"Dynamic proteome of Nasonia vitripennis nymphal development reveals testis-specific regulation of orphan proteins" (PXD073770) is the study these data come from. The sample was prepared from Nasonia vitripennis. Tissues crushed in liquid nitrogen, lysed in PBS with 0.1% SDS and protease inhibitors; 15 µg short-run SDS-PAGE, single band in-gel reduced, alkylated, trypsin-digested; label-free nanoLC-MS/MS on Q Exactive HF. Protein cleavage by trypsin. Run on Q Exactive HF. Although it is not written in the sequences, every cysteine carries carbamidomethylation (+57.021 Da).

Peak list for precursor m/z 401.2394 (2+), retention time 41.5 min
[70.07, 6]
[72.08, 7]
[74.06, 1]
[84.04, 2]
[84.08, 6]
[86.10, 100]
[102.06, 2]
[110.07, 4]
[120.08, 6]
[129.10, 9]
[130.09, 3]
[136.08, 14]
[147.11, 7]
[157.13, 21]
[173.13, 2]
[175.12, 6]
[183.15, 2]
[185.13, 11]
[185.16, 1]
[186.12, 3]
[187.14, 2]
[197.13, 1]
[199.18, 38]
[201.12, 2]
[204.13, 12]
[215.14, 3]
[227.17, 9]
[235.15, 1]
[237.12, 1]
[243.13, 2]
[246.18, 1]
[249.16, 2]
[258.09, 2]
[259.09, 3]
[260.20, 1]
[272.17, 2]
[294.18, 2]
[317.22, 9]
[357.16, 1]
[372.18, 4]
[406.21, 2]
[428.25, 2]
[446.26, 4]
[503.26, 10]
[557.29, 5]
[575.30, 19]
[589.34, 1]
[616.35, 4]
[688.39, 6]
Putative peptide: LLEELGK, 98%
PTMs: none; Theoretical neutral mass: 800.4644 Da; Mass error: -0.2 ppm; Bond coverage: 6 of 6
Labelled peaks: 86.10: imm. L/I | 199.18: a(2) | 575.30: y(5) | 204.13: y(2) | 317.22: y(3) | 227.17: b(2) | 129.10: y(1)-H2O | 147.11: y(1) | 688.39: y(6) | 84.08: imm. K-NH3 | 557.29: y(5)-H2O | 372.18: int(LEE) | 446.26: y(4) | 259.09: int(EE) | 186.12: y(2)-H2O | 130.09: y(1)-NH3 | 215.14: int(LE-CO) | 243.13: int(LE) | 102.06: imm. E | 428.25: y(4)-H2O | 84.04: imm. E-H2O